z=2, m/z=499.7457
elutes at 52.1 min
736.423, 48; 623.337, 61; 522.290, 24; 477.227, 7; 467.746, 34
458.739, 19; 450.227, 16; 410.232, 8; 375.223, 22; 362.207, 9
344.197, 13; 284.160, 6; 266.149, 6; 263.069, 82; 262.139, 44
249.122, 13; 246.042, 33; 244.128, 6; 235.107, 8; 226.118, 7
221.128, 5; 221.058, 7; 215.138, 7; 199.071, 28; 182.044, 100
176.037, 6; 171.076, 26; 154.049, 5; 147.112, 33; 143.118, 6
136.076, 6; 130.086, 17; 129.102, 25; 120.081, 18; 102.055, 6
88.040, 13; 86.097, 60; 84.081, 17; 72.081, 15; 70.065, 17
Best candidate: DM[Oxidation]ITFLDK
Chance of being right: 0.99
PTMs: oxidation on M2 | Molecular formula: C44H71N9O15S | Monoisotopic mass: 997.4790 Da | Precursor error: -2.2 ppm | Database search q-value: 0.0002 | From protein: Epoxide hydrolase 2 (EPHX2, F6QS88) | Position in protein: 342-349 | Taxon: Bos taurus | Measured neutral mass: 997.477 Da | Order not fixed by the main ion series: D1-M2
Annotated peaks: 263.069 (b_2), 623.337 (y_5), 86.097 (imm(L/I)), 736.423 (y_6), 262.139 (y_2), 467.746 (p-64^2), 147.112 (y_1), 199.071 (b_2-64), 129.102 (y_1-18), 522.290 (y_4), 375.223 (y_3), 120.081 (imm(F)), 130.086 (y_1-17), 84.081 (imm(K-17)), 249.122 (internal TF), 88.040 (a_1), 344.197 (internal ITF-18), 362.207 (internal ITF), 215.138 (internal IT), 244.128 (y_2-18), 221.128 (internal TF-28)

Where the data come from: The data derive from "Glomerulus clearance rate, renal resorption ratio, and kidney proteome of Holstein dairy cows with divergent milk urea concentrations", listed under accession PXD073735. Organism: Bos taurus. Sample conditions: strain: German Holstein; material: kidney cortex and medulla; medium: total mixed ration, 15% crude protein. Proteolysis: trypsin. The data come from Q Exactive HF.